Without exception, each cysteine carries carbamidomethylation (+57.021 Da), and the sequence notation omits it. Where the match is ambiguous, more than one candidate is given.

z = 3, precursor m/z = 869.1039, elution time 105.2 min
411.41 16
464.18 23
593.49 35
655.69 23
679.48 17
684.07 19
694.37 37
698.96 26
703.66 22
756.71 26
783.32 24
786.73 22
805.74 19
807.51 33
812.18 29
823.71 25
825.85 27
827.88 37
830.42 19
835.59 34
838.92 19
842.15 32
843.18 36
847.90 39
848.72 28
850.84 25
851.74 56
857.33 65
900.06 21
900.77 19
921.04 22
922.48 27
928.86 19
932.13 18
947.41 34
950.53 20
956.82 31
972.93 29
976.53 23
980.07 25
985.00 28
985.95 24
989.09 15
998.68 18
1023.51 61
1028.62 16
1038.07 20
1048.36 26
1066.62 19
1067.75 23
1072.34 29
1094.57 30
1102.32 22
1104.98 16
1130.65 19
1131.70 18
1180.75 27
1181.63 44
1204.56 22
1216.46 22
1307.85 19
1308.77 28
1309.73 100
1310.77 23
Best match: not identified
Neutral mass: 2604.290 Da

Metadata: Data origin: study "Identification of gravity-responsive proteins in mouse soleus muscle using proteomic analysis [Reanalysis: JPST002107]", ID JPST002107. The sample material stems from Mus musculus. Proteins were digested with trypsin. Acquired on LTQ Orbitrap Elite with CID. Fragment masses are of low resolution, good to about 0.5 m/z.